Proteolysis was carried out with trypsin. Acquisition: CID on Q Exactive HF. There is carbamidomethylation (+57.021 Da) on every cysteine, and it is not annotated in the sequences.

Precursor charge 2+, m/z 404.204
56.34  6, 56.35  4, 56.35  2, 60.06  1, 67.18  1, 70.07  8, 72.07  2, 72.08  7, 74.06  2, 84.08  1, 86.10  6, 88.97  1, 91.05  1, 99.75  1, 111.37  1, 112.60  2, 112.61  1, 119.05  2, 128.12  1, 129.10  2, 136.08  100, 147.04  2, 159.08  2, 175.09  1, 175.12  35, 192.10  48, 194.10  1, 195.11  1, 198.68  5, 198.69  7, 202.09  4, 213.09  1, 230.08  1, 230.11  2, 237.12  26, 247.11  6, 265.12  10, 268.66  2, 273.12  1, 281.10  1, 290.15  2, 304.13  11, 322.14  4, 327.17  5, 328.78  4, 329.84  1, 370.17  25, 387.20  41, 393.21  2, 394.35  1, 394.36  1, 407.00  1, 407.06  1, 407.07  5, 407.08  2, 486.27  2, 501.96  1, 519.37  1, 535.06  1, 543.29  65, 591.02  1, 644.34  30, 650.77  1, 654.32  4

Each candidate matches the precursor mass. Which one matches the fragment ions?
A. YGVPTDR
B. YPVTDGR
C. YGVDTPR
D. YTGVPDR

D.

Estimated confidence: secure
Fragment annotation: 70.07 is imm P | 72.08 is imm V | 74.06 is imm T | 136.08 is imm Y | 159.08 is TG internal | 175.12 is y1 | 213.09 is PD internal | 237.12 is a2 | 247.11 is b2-H2O | 265.12 is b2 | 273.12 is y2-NH3 | 290.15 is y2 | 304.13 is b3-H2O | 322.14 is b3 | 370.17 is y3-NH3 | 387.20 is y3 | 486.27 is y4 | 543.29 is y5 | 644.34 is y6